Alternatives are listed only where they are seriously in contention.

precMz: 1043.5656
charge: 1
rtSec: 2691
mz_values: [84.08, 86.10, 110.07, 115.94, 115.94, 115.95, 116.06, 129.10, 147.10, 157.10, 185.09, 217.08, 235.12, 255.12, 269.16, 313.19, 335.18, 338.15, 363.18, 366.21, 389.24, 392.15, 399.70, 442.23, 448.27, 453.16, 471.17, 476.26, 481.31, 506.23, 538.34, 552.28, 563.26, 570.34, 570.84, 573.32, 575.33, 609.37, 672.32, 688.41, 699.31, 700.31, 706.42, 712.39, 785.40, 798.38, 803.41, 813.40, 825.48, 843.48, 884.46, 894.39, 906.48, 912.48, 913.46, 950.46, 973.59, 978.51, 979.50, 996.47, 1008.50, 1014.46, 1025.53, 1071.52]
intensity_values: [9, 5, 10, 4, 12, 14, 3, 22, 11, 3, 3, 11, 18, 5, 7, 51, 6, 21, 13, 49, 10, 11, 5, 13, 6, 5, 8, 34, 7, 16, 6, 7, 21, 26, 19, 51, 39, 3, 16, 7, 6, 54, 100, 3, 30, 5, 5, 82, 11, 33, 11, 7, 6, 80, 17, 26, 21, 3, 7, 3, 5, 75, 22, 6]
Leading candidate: AEHPAGHLVL (confident)
Molecular formula: C47H74N14O13
Error: +2.2 ppm
Matched intensity: 47%
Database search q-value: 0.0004
What each peak is: L/I immonium (86.10) | H immonium (110.07) | b3 (338.15) | internal HPAG (363.18) | internal PAGHL (476.26) | y4 (481.31) | b5 (506.23) | y5 (538.34) | b6 (563.26) | internal PAGHLV (575.33) | y6 (609.37) | a7 (672.32) | b7 (700.31) | y7 (706.42) | a8 (785.40) | b8 (813.40) | y8 (843.48) | b9 (912.48)

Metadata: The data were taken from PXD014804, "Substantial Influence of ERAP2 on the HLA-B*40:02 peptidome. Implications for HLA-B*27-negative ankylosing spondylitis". Species sampled: Homo sapiens. Conditions of this sample: strain: HMy2.C1R transfected with HLA-B*40:02; material: B lymphoblastoid cells; extract: HLA class I-bound peptides (W6/32 immunoaffinity, acid elution). Which protease was used? None; the peptides were measured undigested. Tandem mass spectra were obtained on Q Exactive by means of HCD fragmentation.